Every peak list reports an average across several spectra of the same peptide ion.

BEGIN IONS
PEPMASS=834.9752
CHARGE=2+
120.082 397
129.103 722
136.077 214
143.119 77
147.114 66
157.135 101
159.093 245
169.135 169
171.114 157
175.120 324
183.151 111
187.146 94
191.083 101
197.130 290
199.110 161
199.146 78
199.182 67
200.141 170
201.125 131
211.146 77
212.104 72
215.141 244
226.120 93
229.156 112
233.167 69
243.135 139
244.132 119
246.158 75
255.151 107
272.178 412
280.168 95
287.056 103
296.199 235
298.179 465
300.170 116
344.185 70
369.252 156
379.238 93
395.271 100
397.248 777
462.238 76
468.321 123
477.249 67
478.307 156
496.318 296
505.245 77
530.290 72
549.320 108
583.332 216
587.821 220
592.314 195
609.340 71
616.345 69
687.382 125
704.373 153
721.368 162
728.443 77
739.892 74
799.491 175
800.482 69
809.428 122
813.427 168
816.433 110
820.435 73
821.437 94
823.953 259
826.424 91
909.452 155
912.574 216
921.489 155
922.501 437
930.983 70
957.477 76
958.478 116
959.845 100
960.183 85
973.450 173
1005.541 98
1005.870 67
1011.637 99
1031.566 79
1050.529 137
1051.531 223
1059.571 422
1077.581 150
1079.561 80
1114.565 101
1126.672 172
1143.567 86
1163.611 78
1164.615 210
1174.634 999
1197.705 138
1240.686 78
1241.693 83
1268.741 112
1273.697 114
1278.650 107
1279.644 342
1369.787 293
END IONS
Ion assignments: y1 at 175.120, y6 at 728.443, y7 at 799.491, y8 at 912.574, y9 at 1011.637, y10 at 1126.672, y11 at 1197.705, y12 at 1268.741, y13 at 1369.787, b2 at 300.170, a2 at 272.178, Imm-W at 159.093, y7 iso1 at 800.482
Best candidate: WITAADVLAQQALLR - 0.99
Formula: C76H125N21O21

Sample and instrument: Origin (species): Escherichia coli. The spectra were recorded with HCD fragmentation.